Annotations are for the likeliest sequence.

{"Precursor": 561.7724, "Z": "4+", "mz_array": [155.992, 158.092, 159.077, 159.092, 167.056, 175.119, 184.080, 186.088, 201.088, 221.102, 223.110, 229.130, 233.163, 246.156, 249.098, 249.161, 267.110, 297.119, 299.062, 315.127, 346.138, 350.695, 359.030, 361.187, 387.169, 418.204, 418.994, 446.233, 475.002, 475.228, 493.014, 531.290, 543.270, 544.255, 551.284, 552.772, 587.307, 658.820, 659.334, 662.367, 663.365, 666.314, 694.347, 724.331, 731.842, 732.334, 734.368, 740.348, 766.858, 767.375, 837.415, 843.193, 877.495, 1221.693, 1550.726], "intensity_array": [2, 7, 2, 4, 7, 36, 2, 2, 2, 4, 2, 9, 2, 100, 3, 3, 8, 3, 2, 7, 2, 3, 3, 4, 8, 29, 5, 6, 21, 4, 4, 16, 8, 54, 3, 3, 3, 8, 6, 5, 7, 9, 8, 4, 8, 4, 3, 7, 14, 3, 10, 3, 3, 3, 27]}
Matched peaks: 158.092 -> y1-NH3; 175.119 -> y1; 229.130 -> y2-NH3; 246.156 -> y2; 249.098 -> b2-H2O; 267.110 -> b2; 361.187 -> y3; 418.204 -> y4; 531.290 -> y5; 658.820 -> b11 2+; 694.347 -> y6; 731.842 -> b12-NH3 2+; 740.348 -> b12 2+; 766.858 -> b13-H2O 2+; 767.375 -> y13-NH3 2+; 1550.726 -> b13
ID: EHSDKPLH(cam)DISYAYLGDAR - long shot; alternatively EHSD(cam)KPLHDISYAYLGDAR - long shot; alternatively EHSDKPLHD(cam)ISYAYLGDAR - long shot

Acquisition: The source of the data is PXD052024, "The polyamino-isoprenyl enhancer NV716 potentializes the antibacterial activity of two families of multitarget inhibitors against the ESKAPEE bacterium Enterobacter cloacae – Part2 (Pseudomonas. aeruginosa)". Sample source (organism): Pseudomonas aeruginosa BWHPSA046. Sample conditions: strain: PAO1; material: total cell lysate; extract: streptavidin enrichment of desthiobiotin-clicked proteins. The proteins underwent trypsin digestion. Spectra were acquired on Q Exactive Plus. These are deconvoluted peaks, so an ion of higher charge, the precursor included, can appear at its 1+ m/z.